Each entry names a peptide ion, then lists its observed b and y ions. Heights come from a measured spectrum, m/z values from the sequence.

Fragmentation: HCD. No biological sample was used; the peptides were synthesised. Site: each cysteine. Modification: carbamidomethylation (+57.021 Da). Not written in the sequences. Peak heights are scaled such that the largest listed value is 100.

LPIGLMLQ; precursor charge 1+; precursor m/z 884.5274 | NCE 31
147.076|15 = y1
211.144|29 = b2
260.160|30 = y2
381.250|100 = b4
494.334|48 = b5
561.307|8 = y5
625.374|86 = b6
738.458|29 = b7
771.443|26 = y7

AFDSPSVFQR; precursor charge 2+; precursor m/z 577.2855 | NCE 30
175.119|8 = y1
219.113|40 = b2
303.178|4 = y2
334.140|24 = b3
367.203|24 = y6^2
410.719|6 = y7^2
421.172|9 = b4
450.246|16 = y3
549.314|6 = y4
636.346|16 = y5
733.399|100 = y6
820.431|54 = y7
935.458|92 = y8
1082.526|2 = y9

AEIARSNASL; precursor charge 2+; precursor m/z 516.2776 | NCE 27
132.102|37 = y1
201.087|50 = b2
219.134|65 = y2
290.171|5 = y3
314.171|8 = b3
371.696|8 = b7^2
385.208|2 = b4
407.214|24 = b8^2
416.238|11 = y8^2
450.730|16 = b9^2
480.759|2 = y9^2
491.246|2 = y5
541.309|10 = b5
628.341|6 = b6
647.347|8 = y6
718.384|43 = y7
742.384|31 = b7
813.421|100 = b8
831.468|67 = y8
900.453|57 = b9
960.511|3 = y9

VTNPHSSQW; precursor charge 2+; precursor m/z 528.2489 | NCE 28
201.123|91 = b2
205.097|100 = y1
315.166|5 = b3
333.156|6 = y2
362.175|2 = b7^2
420.188|4 = y3
426.204|9 = b8^2
428.191|4 = y7^2
478.715|14 = y8^2
507.220|4 = y4
549.278|13 = b5
636.310|11 = b6
644.279|64 = y5
723.342|17 = b7
741.331|83 = y6
851.401|90 = b8
855.374|81 = y7
956.422|59 = y8

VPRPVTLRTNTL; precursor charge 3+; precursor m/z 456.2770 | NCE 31
132.102|13 = y1
197.128|2 = b2
233.150|3 = y2
353.230|3 = b3
450.282|3 = b4
460.295|3 = b8^2
510.819|2 = b9^2
549.351|4 = b5
567.841|47 = b10^2
585.851|5 = y10^2
618.365|25 = b11^2
634.378|100 = y11^2
650.398|2 = b6
717.425|5 = y6
818.473|4 = y7
1014.594|9 = y9

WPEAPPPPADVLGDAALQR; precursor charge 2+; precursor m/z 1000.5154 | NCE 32
175.119|4 = y1
284.139|13 = b2
303.178|1 = y2
413.182|15 = b3
484.219|17 = b4
487.299|1 = y4
558.336|22 = y5
581.272|4 = b5
613.330|3 = y12^2
661.857|53 = y13^2
673.363|1 = y6
678.325|1 = b6
710.383|39 = y14^2
730.384|6 = y7
758.910|100 = y15^2
794.428|2 = y16^2
843.468|4 = y8
907.476|2 = y18^2
942.537|13 = y9
1057.564|3 = y10
1128.601|2 = y11
1225.654|10 = y12
1322.706|26 = y13
1419.759|31 = y14
1516.812|41 = y15
1587.849|3 = y16
1716.891|2 = y17

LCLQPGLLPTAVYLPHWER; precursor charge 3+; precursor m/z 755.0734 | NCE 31
175.119|10 = y1
274.122|100 = b2
304.162|4 = y2
314.154|1 = y4^2
362.680|7 = y5^2
387.206|32 = b3
419.222|1 = y6^2
490.241|6 = y3
515.265|12 = b4
585.806|3 = y9^2
627.300|5 = y4
669.339|4 = b6
684.857|29 = y11^2
724.353|72 = y5
741.399|10 = y12^2
782.423|4 = b7
837.437|19 = y6
874.978|48 = y15^2
895.507|7 = b8
995.549|1 = y17^2
1000.500|35 = y7
1099.568|16 = y8
1164.645|1 = b11
1170.605|10 = y9
1271.653|9 = y10
1368.706|81 = y11
1481.790|4 = y12

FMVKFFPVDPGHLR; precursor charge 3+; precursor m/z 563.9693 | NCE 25
175.119|3 = y1
213.135|2 = y3^2
279.116|15 = b2
288.203|2 = y2
290.172|100 = y5^2
347.685|14 = y6^2
378.185|3 = b3
400.712|2 = b6^2
425.262|3 = y3
445.746|13 = y8^2
449.238|24 = b7^2
482.283|7 = y4
498.772|3 = b8^2
506.280|3 = b4
519.280|3 = y9^2
556.286|10 = b9^2
579.336|77 = y5
592.814|2 = y10^2
653.348|6 = b5
656.862|5 = y11^2
694.363|29 = y6
706.396|15 = y12^2
771.916|4 = y13^2
793.432|5 = y7
800.416|25 = b6
890.484|6 = y8
996.538|4 = b8
1111.564|20 = b9

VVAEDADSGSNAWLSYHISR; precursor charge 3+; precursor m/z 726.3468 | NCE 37
175.119|22 = y1
199.144|72 = b2
256.651|2 = y4^2
262.151|25 = y2
270.181|17 = b3
375.235|23 = y3
512.294|35 = y4
675.357|30 = y5
739.363|3 = y13^2
762.389|100 = y6
875.473|86 = y7
1061.553|68 = y8
1132.590|28 = y9
1246.633|21 = y10
1333.665|13 = y11
1390.686|18 = y12
1477.718|13 = y13
1592.745|7 = y14

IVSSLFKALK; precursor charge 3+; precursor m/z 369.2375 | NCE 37
147.113|86 = y1
213.160|19 = b2
260.197|52 = y2
300.192|1 = b3
303.702|8 = y5^2
331.234|100 = y3
360.244|12 = y6^2
387.224|1 = b4
403.760|10 = y7^2
447.276|5 = y8^2
459.329|66 = y4
606.397|86 = y5
719.481|21 = y6
806.513|16 = y7
893.545|16 = y8

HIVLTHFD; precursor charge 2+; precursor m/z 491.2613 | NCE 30
251.150|95 = b2
281.113|38 = y2
350.219|14 = b3
351.208|100 = b6^2
418.172|41 = y3
424.742|15 = b7^2
519.220|23 = y4
564.350|44 = b5
632.304|22 = y5
701.409|25 = b6
731.372|75 = y6
844.456|33 = y7

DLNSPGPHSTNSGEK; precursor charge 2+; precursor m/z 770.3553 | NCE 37
147.113|35 = y1
229.118|61 = b2
276.155|8 = y2
333.177|15 = y3
343.161|38 = b3
420.209|17 = y4
430.193|29 = b4
478.725|28 = y9^2
507.236|23 = y10^2
534.252|10 = y5
555.762|100 = y11^2
599.278|26 = y12^2
635.299|19 = y6
656.300|6 = y13^2
712.842|4 = y14^2
722.332|47 = y7
818.379|5 = b8
859.390|20 = y8
905.411|2 = b9
956.443|35 = y9
1013.465|35 = y10
1110.517|93 = y11
1120.502|2 = b11
1197.549|15 = y12
1207.534|2 = b12
1264.555|3 = b13
1311.592|7 = y13
1393.598|3 = b14

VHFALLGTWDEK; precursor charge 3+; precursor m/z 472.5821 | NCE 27
147.113|5 = y1
237.135|21 = b2
276.155|23 = y2
284.666|2 = b5^2
289.134|3 = y4^2
339.658|5 = y5^2
341.208|1 = b6^2
368.169|2 = y6^2
384.203|11 = b3
391.182|14 = y3
424.711|2 = y7^2
455.240|45 = b4
568.324|100 = b5
577.262|32 = y4
678.309|14 = y5
681.408|12 = b6
735.331|65 = y6
738.430|7 = b7
848.415|7 = y7

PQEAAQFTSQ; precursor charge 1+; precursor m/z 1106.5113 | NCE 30
147.076|9 = y1
226.119|69 = b2
234.108|14 = y2
335.156|7 = y3
355.161|100 = b3
426.198|84 = b4
482.225|11 = y4
497.235|59 = b5
610.283|10 = y5
625.294|58 = b6
681.320|6 = y6
752.357|3 = y7
772.362|30 = b7
873.410|9 = b8
881.400|2 = y8